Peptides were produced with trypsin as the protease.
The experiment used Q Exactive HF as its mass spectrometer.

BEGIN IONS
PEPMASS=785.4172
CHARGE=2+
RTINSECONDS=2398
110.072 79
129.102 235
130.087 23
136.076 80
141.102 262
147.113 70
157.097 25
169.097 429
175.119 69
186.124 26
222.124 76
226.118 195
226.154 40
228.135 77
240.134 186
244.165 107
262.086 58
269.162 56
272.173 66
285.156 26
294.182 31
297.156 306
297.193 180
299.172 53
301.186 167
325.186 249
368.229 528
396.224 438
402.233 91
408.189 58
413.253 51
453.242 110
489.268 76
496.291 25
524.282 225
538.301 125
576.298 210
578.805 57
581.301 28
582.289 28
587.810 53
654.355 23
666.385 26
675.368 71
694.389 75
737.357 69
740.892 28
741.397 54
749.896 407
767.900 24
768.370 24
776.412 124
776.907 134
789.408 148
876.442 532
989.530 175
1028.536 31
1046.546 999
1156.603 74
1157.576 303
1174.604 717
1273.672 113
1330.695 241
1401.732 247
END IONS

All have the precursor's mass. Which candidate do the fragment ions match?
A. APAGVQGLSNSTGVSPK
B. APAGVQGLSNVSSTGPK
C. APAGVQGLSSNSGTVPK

B, namely APAGVQGLSNVSSTGPK. Matches among the b and y ions: 20 for A, 24 for B and 19 for C.

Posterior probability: 0.99
Fragment matches:
1046.546  y11
1174.604  y12
876.442  y9
368.229  a5
396.224  b5
169.097  b2
749.896  y16++
297.156  b4
1157.576  y12-NH3
141.102  a2
325.186  internal-PAGV
1401.732  y15
1330.695  y14
129.102  y1-H2O
524.282  b6
576.298  y6
226.118  internal-PAG
240.134  b3
989.530  y10
301.186  y3
789.408  y8
776.907  precursor-NH3++
776.412  precursor-H2O++
1273.672  y13
453.242  internal-PAGVQ
244.165  y2
402.233  y4
228.135  internal-VQ
489.268  y5
222.124  b3-H2O
694.389  b8
1156.603  y12-H2O
675.368  y7
147.113  y1
578.805  y12-H2O++
269.162  a4
299.172  internal-QGL
587.810  y12++
226.154  y2-H2O
1028.536  y11-H2O
581.301  b7
740.892  y16-H2O++
285.156  internal-GVQ
496.291  a6
157.097  internal-GV
130.087  y1-NH3